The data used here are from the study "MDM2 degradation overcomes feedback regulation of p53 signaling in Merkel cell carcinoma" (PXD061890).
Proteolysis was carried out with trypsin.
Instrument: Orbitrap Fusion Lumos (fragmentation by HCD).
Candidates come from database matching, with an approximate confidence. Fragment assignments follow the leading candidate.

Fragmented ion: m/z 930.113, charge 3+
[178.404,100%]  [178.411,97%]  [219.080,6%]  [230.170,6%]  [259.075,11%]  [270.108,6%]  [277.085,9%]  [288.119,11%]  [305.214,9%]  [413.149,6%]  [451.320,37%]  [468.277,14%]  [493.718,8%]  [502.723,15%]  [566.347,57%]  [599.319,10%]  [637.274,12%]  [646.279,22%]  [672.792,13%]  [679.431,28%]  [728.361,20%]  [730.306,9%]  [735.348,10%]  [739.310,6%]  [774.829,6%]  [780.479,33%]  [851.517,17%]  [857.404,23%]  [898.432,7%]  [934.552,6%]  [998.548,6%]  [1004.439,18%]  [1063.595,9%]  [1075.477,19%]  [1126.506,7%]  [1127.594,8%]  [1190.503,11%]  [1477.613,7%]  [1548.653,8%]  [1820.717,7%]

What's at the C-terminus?
K, that is, lysine.

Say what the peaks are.
219.080 -> M[Oxidation]A internal; 259.075 -> EM[Oxidation]-H2O internal; 270.108 -> ADT-H2O internal; 277.085 -> EM[Oxidation] internal; 288.119 -> ADT internal; 305.214 -> whole tag; 451.320 -> y1; 468.277 -> b1; 566.347 -> y2; 599.319 -> b2; 679.431 -> y3; 728.361 -> b3; 780.479 -> y4; 851.517 -> y5; 857.404 -> b4; 934.552 -> y6-CH4SO; 998.548 -> y6; 1004.439 -> b5; 1063.595 -> y7-CH4SO; 1075.477 -> b6; 1126.506 -> b7-CH4SO; 1127.594 -> y7; 1190.503 -> b7; 1477.613 -> b10; 1548.653 -> b11

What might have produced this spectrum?
[TMTpro]-YMEEM[Oxidation]ADTADAIEM[Oxidation]ATLDK[TMTpro] [0.99]